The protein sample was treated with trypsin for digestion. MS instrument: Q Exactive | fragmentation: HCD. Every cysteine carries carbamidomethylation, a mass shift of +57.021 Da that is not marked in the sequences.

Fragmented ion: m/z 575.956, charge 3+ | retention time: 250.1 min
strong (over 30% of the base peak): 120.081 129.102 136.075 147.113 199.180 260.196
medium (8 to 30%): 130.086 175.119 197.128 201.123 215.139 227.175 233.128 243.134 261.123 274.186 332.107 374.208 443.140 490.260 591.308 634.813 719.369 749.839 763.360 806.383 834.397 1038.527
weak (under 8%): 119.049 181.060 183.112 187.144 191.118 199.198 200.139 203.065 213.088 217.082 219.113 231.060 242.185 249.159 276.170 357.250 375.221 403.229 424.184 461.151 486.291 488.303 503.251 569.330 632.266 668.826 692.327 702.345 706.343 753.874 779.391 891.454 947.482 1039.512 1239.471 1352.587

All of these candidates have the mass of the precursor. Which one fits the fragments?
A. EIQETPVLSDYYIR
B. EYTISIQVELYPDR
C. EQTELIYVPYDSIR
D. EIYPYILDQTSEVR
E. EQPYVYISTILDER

Option D. Matched b and y ions: 2 for A, 2 for B, 2 for C, 11 for D and 1 for E.

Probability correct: 0.90
What each peak is: [(136.08, "imm Y"), (175.12, "y1"), (215.14, "a2"), (243.13, "b2"), (274.19, "y2"), (374.21, "internal IYP"), (403.23, "y3"), (424.18, "internal YPY"), (490.26, "y4"), (503.25, "b4"), (591.31, "y5"), (702.35, "y6-NH3"), (719.37, "y6"), (779.39, "b6"), (834.40, "y7"), (947.48, "y8")]